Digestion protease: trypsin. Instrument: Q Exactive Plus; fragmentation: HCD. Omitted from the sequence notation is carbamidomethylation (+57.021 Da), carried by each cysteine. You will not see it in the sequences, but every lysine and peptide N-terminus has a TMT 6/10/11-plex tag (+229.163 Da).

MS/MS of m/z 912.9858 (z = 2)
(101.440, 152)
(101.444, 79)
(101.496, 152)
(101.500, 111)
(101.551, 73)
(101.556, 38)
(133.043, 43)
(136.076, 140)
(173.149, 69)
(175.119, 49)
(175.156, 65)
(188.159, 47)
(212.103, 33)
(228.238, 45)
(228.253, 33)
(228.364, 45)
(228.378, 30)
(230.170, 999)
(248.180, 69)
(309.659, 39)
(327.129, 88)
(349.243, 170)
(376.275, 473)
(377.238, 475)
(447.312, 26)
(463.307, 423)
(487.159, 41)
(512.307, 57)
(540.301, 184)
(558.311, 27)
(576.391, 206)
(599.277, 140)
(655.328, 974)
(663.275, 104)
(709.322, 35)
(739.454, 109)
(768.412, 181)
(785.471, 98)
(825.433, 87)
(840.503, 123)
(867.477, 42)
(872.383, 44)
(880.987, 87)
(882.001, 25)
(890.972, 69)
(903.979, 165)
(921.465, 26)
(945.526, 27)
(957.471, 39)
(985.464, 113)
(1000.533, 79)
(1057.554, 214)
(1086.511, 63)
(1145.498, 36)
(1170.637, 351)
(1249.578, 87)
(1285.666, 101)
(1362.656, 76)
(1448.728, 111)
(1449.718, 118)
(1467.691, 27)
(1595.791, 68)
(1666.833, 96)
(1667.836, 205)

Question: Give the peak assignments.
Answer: y1 +K (376.275), y2 +S (463.307), y3 +L (576.391), y4 +Y (739.454), y5 +T (840.503), y6 +C (1000.533), y7 +G (1057.554), y8 +L (1170.637), y9 +D (1285.666), y10 +Y (1448.728), b1 +F (377.238), b2 +Y (540.301), b3 +D (655.328), b4 +L (768.412), b5 +G (825.433), b6 +C (985.464), b7 +T (1086.511), b8 +Y (1249.578), b9 +L (1362.656), a1 (349.243), a2 (512.307), a6 (957.471), precursor-H2O++ (903.979), imm C(cam) (133.043), imm Y (136.076), cleaved tag (230.170)

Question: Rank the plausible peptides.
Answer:
* FYDLGCTYLSK, confident